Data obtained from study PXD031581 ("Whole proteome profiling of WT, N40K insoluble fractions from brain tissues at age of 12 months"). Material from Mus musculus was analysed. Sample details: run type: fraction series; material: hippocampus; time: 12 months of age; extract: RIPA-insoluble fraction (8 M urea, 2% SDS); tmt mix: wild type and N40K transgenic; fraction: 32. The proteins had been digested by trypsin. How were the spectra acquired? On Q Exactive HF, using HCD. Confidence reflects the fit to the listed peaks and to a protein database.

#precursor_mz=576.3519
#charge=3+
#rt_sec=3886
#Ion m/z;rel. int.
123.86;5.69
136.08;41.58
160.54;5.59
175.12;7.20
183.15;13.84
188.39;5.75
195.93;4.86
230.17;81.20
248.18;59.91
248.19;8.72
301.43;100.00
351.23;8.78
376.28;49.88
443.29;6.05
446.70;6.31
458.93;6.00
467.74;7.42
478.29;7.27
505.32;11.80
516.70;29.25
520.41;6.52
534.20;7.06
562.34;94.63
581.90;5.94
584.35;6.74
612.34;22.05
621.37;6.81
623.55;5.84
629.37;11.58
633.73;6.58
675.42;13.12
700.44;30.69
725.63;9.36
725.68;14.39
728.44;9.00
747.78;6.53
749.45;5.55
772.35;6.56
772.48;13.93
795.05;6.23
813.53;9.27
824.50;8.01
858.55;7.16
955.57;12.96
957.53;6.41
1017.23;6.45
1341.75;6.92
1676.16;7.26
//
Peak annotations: [(376.28, "y1"), (505.32, "y2"), (562.34, "y3"), (675.42, "y4"), (772.48, "y5"), (443.29, "b2"), (629.37, "b3"), (728.44, "b4"), (955.57, "b6"), (478.29, "b6++"), (612.34, "b3-NH3"), (824.50, "b5-NH3"), (700.44, "a4"), (230.17, "tag ion")]
Proposed peptides: {"[+229.1629]-RGWVINPLGEK[+229.1629]": 0.99}
PTMs: a TMT 6/10/11-plex tag on the N-terminus and a TMT 6/10/11-plex tag on K11 | Error: +2.5 ppm | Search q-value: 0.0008 | Source protein: Anion exchange protein 2 (Slc4a2, P13808) | Protein positions: 972-982